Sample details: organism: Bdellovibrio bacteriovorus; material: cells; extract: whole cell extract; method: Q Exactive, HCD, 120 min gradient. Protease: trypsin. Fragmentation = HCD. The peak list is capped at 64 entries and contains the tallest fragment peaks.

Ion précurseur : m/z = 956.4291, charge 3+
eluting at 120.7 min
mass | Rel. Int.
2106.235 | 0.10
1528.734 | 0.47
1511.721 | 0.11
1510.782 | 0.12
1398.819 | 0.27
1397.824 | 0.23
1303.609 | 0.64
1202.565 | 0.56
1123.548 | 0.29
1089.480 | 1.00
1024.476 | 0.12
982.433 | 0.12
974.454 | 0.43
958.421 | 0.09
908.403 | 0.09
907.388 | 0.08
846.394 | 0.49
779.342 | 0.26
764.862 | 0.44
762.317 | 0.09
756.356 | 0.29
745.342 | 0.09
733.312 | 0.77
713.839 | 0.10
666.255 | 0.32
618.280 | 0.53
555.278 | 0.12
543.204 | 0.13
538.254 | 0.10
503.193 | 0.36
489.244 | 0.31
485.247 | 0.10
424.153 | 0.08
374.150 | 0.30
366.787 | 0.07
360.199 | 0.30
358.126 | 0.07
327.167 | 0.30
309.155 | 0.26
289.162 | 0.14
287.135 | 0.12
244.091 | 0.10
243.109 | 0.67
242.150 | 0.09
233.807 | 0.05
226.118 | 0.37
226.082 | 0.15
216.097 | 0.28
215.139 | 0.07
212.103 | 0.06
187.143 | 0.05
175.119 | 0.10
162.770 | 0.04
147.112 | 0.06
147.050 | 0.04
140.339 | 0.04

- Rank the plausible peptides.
  NQMEYLQDTTDPQTLDQIDEEANR [confident, 99%]

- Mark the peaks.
  1089.480 y9
733.312 y6
243.109 b2
1303.609 y11
1202.565 y10
618.280 y5
846.394 y7
1528.734 y13
764.862 y13^2
974.454 y8
226.118 PQ internal
503.193 b4
666.255 b5
489.244 y4
327.167 PQT internal
360.199 y3
374.150 b3
756.356 y13-NH3^2
216.097 QD-CO internal
309.155 PQT-H2O internal
779.342 b6
226.082 b2-NH3
289.162 y2
555.278 PQTLD internal
175.119 y1
244.091 QD internal
242.150 LQ internal
762.317 b6-NH3
424.153 MEY internal
215.139 TL internal
187.143 TL-CO internal

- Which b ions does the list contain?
  b2, b3, b4, b5 and b6.

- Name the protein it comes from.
  YchJ-like middle NTF2-like domain-containing protein (B9G79_12235, A0A1Z3N9Z3, Bdellovibrio bacteriovorus), residues 42 to 65.

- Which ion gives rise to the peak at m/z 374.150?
  The ion at m/z 374.150 is b3, corresponding to the first 3 residues (NQM), charge 1+.